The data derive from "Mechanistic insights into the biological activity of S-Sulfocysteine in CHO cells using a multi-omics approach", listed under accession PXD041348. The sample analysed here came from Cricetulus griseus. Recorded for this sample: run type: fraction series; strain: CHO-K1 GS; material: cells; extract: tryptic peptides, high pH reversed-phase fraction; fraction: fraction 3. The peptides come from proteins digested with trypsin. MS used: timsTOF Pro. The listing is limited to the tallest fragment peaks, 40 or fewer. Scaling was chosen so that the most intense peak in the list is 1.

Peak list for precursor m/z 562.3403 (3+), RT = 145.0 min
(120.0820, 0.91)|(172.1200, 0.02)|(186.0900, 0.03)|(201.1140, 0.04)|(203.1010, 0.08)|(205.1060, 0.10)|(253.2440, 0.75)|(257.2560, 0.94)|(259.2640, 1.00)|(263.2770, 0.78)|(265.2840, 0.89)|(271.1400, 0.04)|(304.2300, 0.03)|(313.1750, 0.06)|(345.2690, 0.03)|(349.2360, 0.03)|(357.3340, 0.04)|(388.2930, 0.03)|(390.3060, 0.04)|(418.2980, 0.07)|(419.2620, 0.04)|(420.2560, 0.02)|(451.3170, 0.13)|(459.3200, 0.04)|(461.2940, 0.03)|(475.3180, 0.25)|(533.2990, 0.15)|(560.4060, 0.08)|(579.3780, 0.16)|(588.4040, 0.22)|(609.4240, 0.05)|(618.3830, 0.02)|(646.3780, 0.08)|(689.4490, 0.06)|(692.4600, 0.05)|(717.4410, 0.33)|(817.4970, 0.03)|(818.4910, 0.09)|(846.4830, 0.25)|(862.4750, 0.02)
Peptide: [TMTpro]-LGLEEFLQK[TMTpro] (0.99)
Cleavages seen: 8 of 8 | Measured neutral mass: 1683.999 Da | Residues the ladder does not order: none
Fragment annotation: 120.0820 [imm. F], 390.3060 [a1], 418.2980 [b1], 451.3170 [y1], 475.3180 [b2], 560.4060 [a3], 579.3780 [y2], 588.4040 [b3], 689.4490 [a4], 692.4600 [y3], 717.4410 [b4], 818.4910 [a5], 846.4830 [b5]